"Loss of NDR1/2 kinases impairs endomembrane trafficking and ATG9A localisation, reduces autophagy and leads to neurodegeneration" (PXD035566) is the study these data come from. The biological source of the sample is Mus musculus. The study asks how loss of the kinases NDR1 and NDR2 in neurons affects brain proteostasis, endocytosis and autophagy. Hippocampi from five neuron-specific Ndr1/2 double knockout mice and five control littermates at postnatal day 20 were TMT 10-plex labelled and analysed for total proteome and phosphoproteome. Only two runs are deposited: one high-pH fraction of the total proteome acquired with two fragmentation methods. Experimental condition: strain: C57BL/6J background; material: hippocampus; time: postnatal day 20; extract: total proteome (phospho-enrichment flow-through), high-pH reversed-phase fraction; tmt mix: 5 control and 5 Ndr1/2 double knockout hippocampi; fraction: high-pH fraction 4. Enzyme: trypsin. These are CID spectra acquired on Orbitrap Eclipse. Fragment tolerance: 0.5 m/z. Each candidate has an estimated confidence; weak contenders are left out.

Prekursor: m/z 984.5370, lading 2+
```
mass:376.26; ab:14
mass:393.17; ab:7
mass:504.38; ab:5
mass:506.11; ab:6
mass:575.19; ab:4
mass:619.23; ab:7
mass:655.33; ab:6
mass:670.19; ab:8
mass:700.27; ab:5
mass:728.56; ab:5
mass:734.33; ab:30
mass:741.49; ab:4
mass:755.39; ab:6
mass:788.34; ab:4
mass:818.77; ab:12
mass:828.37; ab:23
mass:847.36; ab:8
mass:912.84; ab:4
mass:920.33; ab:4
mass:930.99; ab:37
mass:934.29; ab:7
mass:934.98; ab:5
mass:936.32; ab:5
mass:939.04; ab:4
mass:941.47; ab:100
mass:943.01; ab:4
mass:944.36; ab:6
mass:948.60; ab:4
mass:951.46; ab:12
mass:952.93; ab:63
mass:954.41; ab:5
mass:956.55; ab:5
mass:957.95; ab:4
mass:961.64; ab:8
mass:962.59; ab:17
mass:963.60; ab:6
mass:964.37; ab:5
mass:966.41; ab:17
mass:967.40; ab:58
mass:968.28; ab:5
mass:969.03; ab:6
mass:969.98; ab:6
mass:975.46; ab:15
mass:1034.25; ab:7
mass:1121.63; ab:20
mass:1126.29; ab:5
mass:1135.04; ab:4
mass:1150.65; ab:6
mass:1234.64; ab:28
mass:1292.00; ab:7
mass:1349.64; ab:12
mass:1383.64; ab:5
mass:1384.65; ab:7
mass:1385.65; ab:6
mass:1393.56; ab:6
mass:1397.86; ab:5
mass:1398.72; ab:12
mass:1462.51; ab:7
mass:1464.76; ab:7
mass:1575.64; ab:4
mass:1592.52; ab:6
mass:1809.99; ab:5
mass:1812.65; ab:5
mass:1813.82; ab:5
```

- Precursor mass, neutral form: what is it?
  1967.059 Da [(m/z − 1.00728) × 2].

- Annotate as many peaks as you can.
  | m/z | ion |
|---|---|
| 376.26 | y1 |
| 504.38 | y2 |
| 575.19 | y3 |
| 1121.63 | y8 |
| 1234.64 | y9 |
| 1349.64 | y10 |
| 788.34 | y12++ |
| 393.17 | b1 |
| 506.11 | b2 |
| 619.23 | b3 |
| 734.33 | b4 |
| 847.36 | b5 |
| 934.29 | b6 |
| 1150.65 | b8 |
| 1393.56 | b10 |
| 1464.76 | b11 |
| 975.46 | prec-H2O++ |

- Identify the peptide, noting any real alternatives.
  (tmt)-YLIDISSENEAQK(tmt) - near certain, 99%

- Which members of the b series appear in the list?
  b1, b2, b3, b4, b5, b6, b8, b10 and b11.

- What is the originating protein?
  Nesprin-1 (Syne1, Q6ZWR6), residues 1190 to 1202.